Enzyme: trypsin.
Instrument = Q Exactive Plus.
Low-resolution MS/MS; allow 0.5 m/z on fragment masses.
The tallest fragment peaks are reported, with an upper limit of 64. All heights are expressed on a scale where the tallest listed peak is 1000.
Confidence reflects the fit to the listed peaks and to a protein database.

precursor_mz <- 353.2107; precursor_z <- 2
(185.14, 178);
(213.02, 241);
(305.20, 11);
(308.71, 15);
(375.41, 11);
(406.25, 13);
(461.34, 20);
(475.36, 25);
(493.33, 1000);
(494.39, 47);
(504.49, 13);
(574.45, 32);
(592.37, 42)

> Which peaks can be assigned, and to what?
ion	m/z
y3 +SAK	305.20
y5 +ST	493.33
y6 +V	592.37
b2 +LV	213.02
y5-H2O	475.36
y6-H2O	574.45
a2	185.14
y5 13C	494.39

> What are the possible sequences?
- LVSTSAK, probability 99%

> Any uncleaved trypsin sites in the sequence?
No.

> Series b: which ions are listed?
b2.

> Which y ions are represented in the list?
y3, y5 and y6.